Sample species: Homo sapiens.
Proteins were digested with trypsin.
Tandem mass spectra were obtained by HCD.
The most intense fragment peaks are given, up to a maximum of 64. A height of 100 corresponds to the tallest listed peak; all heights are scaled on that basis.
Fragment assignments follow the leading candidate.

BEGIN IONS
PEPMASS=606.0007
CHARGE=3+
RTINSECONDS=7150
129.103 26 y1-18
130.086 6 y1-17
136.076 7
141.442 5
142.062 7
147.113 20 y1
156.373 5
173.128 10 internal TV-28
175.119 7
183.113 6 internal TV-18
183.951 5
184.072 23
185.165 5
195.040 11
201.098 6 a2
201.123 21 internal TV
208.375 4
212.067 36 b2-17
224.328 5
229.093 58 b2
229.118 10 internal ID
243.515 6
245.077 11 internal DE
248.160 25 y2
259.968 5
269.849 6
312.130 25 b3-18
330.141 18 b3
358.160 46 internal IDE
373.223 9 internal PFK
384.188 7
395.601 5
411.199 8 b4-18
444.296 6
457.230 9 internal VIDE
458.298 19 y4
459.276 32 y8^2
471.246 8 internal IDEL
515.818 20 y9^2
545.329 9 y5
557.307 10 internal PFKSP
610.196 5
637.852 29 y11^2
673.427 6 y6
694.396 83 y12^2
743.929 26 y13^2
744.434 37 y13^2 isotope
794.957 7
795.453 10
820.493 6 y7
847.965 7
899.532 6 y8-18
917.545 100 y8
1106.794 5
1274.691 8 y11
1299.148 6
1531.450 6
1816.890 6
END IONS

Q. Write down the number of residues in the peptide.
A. Length: 16 residues.

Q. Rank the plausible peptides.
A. NNTVIDELPFKSPITK
Match probability: 0.99
Other candidates: n/a